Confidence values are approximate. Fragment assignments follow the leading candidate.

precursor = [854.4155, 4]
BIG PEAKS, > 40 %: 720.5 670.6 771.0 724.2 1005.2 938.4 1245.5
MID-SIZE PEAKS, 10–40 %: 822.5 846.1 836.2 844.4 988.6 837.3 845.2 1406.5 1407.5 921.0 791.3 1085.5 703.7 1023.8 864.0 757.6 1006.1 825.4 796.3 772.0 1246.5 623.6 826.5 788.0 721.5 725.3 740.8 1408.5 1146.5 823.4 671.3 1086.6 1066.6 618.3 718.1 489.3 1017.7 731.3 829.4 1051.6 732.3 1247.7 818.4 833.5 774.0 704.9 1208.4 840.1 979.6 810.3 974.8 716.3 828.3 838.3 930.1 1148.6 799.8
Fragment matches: y14 2+ (720.5), y15 2+ +T (771.0), y16 2+ +W (864.0), y20 2+ (1085.5), y20 3+ (724.2), y27 3+ (974.8), y28 3+ +F (1023.8), b10 (1146.5), b11 +V (1245.5), b11 2+ (623.6), b16 2+ (938.4), b17 2+ +T (988.6), b17-H2O 2+ (979.6), b9 or y28-H2O 3+ (1017.7), b11 isotope (1246.5)
Candidate sequences:
#1 AFQFVETHGEVC[Carbamidomethyl]PAN[Deamidated]WTPESPTIKPSPTASK [less likely]
#2 AFQ[Deamidated]FVETHGEVC[Carbamidomethyl]PANWTPESPTIKPSPTASK [less likely]
Localization is not certain.
Observed mass: 3413.633 Da

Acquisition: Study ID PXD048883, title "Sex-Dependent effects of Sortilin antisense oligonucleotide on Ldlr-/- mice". Species: Mus musculus. Aortic arches bead-homogenized, digested with the iST kit (30 µg protein); label-free nanoLC-MS/MS on C18 (90 min gradient) with an Orbitrap Fusion Lumos, top-speed CID and ion-trap MS/MS. Conditions of this sample: material: aortic arch; genotype: Ldlr knockout; medium: high-fat diet; time: 15 weeks of treatment; treatment: control antisense oligonucleotide (ASO-CT). Protease used: trypsin. Instrument: Orbitrap Fusion Lumos; fragmentation: CID. Low-resolution MS/MS; allow 0.5 m/z on fragment masses.